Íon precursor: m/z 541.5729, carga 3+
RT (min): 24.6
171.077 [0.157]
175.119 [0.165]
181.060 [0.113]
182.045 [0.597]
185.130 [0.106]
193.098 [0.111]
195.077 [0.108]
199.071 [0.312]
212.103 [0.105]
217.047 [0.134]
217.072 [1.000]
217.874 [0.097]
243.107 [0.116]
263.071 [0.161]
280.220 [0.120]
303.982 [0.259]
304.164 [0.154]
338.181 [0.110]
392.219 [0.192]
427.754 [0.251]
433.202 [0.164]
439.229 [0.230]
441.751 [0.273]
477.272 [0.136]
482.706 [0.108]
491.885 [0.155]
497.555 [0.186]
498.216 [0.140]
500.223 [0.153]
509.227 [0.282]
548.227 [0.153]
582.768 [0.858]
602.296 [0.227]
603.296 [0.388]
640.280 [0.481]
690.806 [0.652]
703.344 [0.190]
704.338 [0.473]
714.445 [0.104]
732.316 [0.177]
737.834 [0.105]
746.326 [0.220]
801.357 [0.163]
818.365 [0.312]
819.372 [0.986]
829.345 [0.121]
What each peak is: 175.12: y1; 304.16: y2; 433.20: y3; 548.23: y4; 732.32: y6; 509.23: y8 2+; 582.77: y9 2+; 640.28: y10 2+; 690.81: y11 2+; 243.11: b3; 500.22: y8-H2O 2+; 746.33: y12-NH3 2+
Top candidate: GGQTDFREPSDEER
Confidence: 99%
Other contenders: none close
Theoretical neutral mass: 1621.6968 Da
Precursor mass error: +0.0 ppm
Explained intensity: 30%
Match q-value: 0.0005
Probable second peptide in the scan: DM[Oxidation]DTYTYR, charge 2, m/z 540.72; its peaks: 263.07: b2; 338.18: y2; 439.23: y3; 602.30: y4; 703.34: y5; 818.37: y6

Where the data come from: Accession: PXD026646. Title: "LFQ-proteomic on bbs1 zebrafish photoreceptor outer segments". Organism(s): Danio rerio. The sample: material: photoreceptor outer segments (retina); genotype: wild type sibling; time: adult, 5 months; extract: sucrose gradient enriched outer segments. Proteins were subjected to digestion with trypsin. Instrument: Q Exactive HF, HCD.